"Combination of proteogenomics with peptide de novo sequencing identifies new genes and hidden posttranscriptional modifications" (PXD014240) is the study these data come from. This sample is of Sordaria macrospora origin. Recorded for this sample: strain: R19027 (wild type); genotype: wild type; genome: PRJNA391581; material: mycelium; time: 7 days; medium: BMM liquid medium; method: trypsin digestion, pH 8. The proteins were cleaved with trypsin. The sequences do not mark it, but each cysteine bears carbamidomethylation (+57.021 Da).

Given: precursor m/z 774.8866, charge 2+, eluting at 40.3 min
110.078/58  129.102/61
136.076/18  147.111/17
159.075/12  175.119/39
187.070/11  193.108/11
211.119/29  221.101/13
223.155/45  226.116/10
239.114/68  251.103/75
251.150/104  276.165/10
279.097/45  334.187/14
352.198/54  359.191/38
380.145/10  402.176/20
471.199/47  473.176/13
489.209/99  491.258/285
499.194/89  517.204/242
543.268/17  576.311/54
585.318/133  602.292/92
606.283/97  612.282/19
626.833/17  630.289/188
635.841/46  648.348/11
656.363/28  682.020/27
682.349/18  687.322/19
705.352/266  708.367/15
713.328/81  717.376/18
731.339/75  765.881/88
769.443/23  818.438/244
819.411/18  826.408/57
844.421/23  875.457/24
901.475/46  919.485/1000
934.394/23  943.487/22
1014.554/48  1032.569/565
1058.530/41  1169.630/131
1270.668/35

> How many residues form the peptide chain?
Length: 13 residues.

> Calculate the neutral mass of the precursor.
It is 1547.759 Da, since (m/z − 1.00728) × 2 gives that value.

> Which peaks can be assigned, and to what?
y1 at 175.119, y2 at 276.165, y4 at 491.258, y5 at 606.283, y6 at 705.352, y7 at 818.438, y8 at 919.485, y9 at 1032.569, y10 at 1169.630, y10++ at 585.318, y11 at 1270.668, y11++ at 635.841, y12++ at 717.376, b2 at 279.097, b3 at 380.145, b4 at 517.204, b5 at 630.289, b6 at 731.339, b7 at 844.421, b8 at 943.487, y8-H2O at 901.475, y9-H2O at 1014.554, y10-H2O++ at 576.311, y11-H2O++ at 626.833, y12-H2O++ at 708.367, b4-H2O at 499.194, b5-H2O at 612.282, b6-H2O at 713.328, b7-H2O at 826.408, a2 at 251.103, a4 at 489.209, a5 at 602.292, precursor-H2O++ at 765.881, int. TH-CO at 211.119, int. TH-H2O at 221.101, int. HL-CO at 223.155, int. TH at 239.114, int. HL at 251.150, int. THL-H2O at 334.187, int. THL at 352.198, int. YTH at 402.176, Y immonium at 136.076

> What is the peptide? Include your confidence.
  DYTHLTIVDSQTR (0.99)

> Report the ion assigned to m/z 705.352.
m/z 705.352 = y6; the last 6 residues (VDSQTR), charge 1+.

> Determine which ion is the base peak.
m/z 919.485 is labelled y8, which refers to the last 8 residues (TIVDSQTR), charge 1+.

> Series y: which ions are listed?
y1, y2, y4, y5, y6, y7, y8, y9, y10, y11 and y12.

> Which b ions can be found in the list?
b2, b3, b4, b5, b6, b7 and b8.